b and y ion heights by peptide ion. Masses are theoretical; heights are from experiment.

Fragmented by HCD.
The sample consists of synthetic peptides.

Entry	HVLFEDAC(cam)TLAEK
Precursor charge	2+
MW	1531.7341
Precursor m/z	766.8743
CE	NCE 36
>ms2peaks
147.113:22 y(1)
237.135:100 b(2)
276.155:12 y(2)
347.193:28 y(3)
350.219:15 b(3)
406.701:4 b(7) 2+
460.277:15 y(4)
497.287:7 b(4)
561.324:14 y(5)
626.330:4 b(5)
721.355:14 y(6)
741.357:13 b(6)
792.392:13 y(7)
812.394:15 b(7)
907.419:7 y(8)
972.424:6 b(8)
1036.462:13 y(9)
1073.472:10 b(9)
1183.530:10 y(10)
1186.556:3 b(10)
1296.614:19 y(11)
1395.682:5 y(12)

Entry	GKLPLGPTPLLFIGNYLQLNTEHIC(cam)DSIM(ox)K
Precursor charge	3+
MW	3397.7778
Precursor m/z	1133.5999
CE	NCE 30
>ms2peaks
147.113:39 y(1)
186.124:100 b(2)
294.148:63 y(2)
299.208:98 b(3)
494.264:66 y(4)
509.345:49 b(5)
566.366:89 b(6)
738.845:35 y(12) 2+
764.466:32 b(8)
769.322:41 y(6)
841.487:28 b(16) 2+
882.406:40 y(7)
1148.507:42 y(9)
1249.555:32 y(10)
1318.167:35 y(22) 2+
1363.598:50 y(11)
1476.682:39 y(12)

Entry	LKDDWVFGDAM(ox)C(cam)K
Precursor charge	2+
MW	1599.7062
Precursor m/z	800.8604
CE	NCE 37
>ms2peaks
147.113:23 y(1)
242.186:39 b(2)
307.143:100 y(2)
357.213:28 b(3)
454.179:30 y(3)
472.240:25 b(4)
525.216:50 y(4)
640.243:7 y(5)
658.320:8 b(5)
697.264:41 y(6)
757.388:14 b(6)
844.333:58 y(7)
943.401:22 y(8)
1129.480:5 y(9)
1147.542:5 b(10)
1244.507:6 y(10)
1359.534:12 y(11)

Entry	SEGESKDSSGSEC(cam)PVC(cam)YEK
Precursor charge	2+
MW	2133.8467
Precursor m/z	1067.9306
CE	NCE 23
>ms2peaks
147.113:10 y(1)
217.082:8 b(2)
274.103:7 b(3)
276.155:16 y(2)
403.146:10 b(4)
439.219:24 y(3)
490.178:13 b(5)
599.249:64 y(4)
618.273:25 b(6)
733.300:46 b(7)
795.371:70 y(6)
820.332:20 b(8)
823.345:21 y(14) 2+
866.861:76 y(15) 2+
907.364:14 b(9)
955.401:41 y(7)
959.893:100 y(17) 2+
964.385:10 b(10)
994.878:27 b(18) 2+
1051.417:8 b(11)
1084.444:12 y(8)
1171.476:15 y(9)
1180.460:41 b(12)
1228.497:26 y(10)
1315.529:22 y(11)
1340.491:45 b(13)
1402.561:36 y(12)
1517.588:56 y(13)
1536.612:35 b(15)
1696.642:6 b(16)
1732.715:6 y(15)

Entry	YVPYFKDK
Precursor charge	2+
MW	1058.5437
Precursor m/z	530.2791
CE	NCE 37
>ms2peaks
147.113:12 y(1)
262.140:37 y(2)
263.139:24 b(2)
350.687:2 y(5) 2+
390.235:40 y(3)
399.213:58 y(6) 2+
399.713:21 b(6) 2+
537.303:81 y(4)
670.324:3 b(5)
700.366:69 y(5)
797.419:100 y(6)
798.419:33 b(6)
896.488:1 y(7)

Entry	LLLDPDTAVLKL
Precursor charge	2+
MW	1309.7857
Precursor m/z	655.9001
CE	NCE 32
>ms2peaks
132.102:1 y(1)
227.175:100 b(2)
260.197:16 y(2)
340.259:6 b(3)
373.281:10 y(3)
428.761:28 y(8) 2+
455.286:12 b(4)
472.349:6 y(4)
486.274:3 y(9) 2+
542.816:1 y(10) 2+
543.386:5 y(5)
644.434:11 y(6)
759.461:4 y(7)
768.414:1 b(7)
839.451:2 b(8)
856.514:97 y(8)
938.519:4 b(9)
971.541:44 y(9)
1051.603:1 b(10)
1084.625:64 y(10)
1197.709:6 y(11)

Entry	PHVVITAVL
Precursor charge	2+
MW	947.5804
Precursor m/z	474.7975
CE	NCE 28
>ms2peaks
132.102:100 y(1)
231.170:21 y(2)
235.119:10 b(2)
324.197:6 b(6) 2+
334.187:8 b(3)
359.716:5 b(7) 2+
433.256:14 b(4)
546.340:13 b(5)
647.388:13 b(6)
718.425:83 b(7)
817.493:24 b(8)

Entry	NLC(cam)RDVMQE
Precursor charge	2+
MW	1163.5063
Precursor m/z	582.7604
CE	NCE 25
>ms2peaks
148.060:21 y(1)
228.134:16 b(2)
276.119:31 y(2)
330.150:3 b(5) 2+
379.684:11 b(6) 2+
388.165:3 b(3)
407.159:13 y(3)
445.205:6 b(7) 2+
506.228:1 y(4)
509.234:12 b(8) 2+
525.739:3 y(8) 2+
544.266:3 b(4)
659.293:12 b(5)
758.361:65 b(6)
889.402:100 b(7)
937.387:40 y(7)
1017.460:19 b(8)
1050.471:2 y(8)

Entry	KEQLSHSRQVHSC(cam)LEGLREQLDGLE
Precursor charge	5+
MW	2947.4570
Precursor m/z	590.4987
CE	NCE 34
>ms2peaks
148.060:100 y(1)
258.145:2 b(2)
261.145:4 y(2)
386.203:1 b(3)
444.237:2 b(11) 3+
473.248:2 b(12) 3+
499.287:1 b(4)
526.592:5 b(13) 3+
547.789:1 b(9) 2+
564.286:3 b(14) 3+
565.296:1 y(10) 2+
586.320:6 b(5)
607.300:3 b(15) 3+
626.308:2 b(16) 3+
629.817:3 y(11) 2+
665.852:10 b(11) 2+
674.336:1 y(6)
686.359:4 y(12) 2+
709.368:4 b(12) 2+
716.036:1 b(18) 3+
759.050:4 b(19) 3+
789.384:2 b(13) 2+
801.736:12 b(20) 3+
839.431:4 b(21) 3+
855.094:2 y(22) 3+
877.773:6 b(22) 3+
896.781:25 b(23) 3+
897.780:15 y(23) 3+
910.447:2 b(15) 2+

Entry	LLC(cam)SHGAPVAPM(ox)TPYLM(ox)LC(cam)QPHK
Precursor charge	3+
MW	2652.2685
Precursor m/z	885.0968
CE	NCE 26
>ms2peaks
381.224:8 y(3)
651.820:54 y(10) 2+
668.318:6 b(6)
669.314:7 y(5)
676.328:7 b(13) 2+
702.344:7 y(11) 2+
739.356:27 b(7)
782.398:10 y(6)
824.388:60 y(13) 2+
929.433:17 y(7)
935.477:23 b(9)
957.967:6 y(16) 2+
1006.514:100 b(10)
1042.517:7 y(8)
1250.602:5 b(12)
1302.633:38 y(10)
1351.650:17 b(13)